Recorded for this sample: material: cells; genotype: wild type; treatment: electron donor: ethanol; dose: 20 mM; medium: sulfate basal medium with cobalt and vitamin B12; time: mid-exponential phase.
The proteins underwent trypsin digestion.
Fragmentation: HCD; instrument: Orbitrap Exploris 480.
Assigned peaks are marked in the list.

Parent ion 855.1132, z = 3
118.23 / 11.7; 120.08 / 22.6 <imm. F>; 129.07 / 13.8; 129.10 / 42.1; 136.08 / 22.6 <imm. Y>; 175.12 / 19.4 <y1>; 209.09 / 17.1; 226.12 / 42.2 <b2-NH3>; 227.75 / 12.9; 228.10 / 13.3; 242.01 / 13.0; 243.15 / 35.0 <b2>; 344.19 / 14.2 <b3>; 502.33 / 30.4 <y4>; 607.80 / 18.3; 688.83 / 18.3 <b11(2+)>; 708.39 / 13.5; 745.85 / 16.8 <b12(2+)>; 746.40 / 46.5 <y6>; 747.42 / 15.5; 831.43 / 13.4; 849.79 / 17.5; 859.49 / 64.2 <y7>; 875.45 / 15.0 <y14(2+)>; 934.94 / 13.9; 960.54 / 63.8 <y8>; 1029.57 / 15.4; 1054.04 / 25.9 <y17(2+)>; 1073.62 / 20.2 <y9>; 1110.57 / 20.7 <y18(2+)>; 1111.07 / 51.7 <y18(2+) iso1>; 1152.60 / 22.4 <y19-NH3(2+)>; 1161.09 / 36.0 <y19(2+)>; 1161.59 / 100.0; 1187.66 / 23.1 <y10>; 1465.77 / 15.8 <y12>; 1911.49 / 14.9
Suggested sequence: NKTIIEDHFDYNLTLEDLLTR, confident, 99%
Modified residues: none
Chemical formula: C114H179N29O38
Precursor mass error: +8.3 ppm
Explained intensity: 64%
Cleavages seen: 12 of 20
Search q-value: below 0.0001
Stretches of unproven order: N1-K2, I5-D7, H8-F9, D10-Y11, E16-D17, L18-T20